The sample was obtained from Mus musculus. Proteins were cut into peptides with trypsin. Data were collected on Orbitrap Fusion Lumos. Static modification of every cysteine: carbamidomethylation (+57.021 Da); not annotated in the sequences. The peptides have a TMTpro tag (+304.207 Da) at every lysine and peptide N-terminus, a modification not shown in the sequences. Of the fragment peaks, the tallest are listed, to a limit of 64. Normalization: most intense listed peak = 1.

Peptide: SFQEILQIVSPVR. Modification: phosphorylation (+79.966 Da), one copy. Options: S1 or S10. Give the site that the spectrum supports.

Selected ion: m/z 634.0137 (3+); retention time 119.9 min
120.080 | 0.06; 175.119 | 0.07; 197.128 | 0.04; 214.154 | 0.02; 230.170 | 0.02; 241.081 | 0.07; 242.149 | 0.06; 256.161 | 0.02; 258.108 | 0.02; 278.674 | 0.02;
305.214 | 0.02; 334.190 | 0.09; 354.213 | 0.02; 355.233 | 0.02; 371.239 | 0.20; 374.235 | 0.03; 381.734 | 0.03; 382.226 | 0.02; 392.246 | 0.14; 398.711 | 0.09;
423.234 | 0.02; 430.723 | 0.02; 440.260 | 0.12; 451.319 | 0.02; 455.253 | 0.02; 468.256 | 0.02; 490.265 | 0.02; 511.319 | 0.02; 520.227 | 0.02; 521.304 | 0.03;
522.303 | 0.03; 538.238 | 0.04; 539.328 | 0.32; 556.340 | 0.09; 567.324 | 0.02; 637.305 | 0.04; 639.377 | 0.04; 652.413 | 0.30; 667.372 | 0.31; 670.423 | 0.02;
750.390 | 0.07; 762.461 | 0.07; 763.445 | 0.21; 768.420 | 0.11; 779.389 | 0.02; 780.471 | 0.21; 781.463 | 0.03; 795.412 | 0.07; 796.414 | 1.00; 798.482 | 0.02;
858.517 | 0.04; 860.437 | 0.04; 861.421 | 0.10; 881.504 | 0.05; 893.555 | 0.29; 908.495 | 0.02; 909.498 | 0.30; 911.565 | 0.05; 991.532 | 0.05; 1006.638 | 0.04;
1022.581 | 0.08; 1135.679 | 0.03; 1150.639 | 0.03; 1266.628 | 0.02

Modification at S10 explains b(3) at 667.372, b(4) at 796.414 and b(5) at 909.498; modification at S1 does not. The answer is S10, corresponding to SFQEILQIVS(ph)PVR.

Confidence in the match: confident, 99%
Peak assignments: 120.080 (Imm-F); 175.119 (y(1)); 197.128 (int(PV)); 214.154 (int(LQ-CO)); 242.149 (int(LQ)); 258.108 (int(QE)); 305.214 (tag ion); 354.213 (y(3)-NH3); 355.233 (int(ILQ)); 371.239 (y(3)); 392.246 (b(1)); 430.723 (y(7)-H2O 2+); 440.260 (y(4)-H3PO4); 511.319 (a(2)); 520.227 (y(4)-H2O); 521.304 (b(2)-H2O); 538.238 (y(4)); 539.328 (y(5)-H3PO4); 637.305 (y(5)); 639.377 (a(3)); 652.413 (y(6)-H3PO4); 667.372 (b(3)); 750.390 (y(6)); 768.420 (a(4)); 779.389 (b(4)-NH3); 780.471 (y(7)-H3PO4); 796.414 (b(4)); 860.437 (y(7)-H2O); 861.421 (y(7)-NH3); 881.504 (a(5)); 893.555 (y(8)-H3PO4); 909.498 (b(5)); 991.532 (y(8)); 1006.638 (y(9)-H3PO4); 1022.581 (b(6)); 1135.679 (y(10)-H3PO4); 1150.639 (b(7))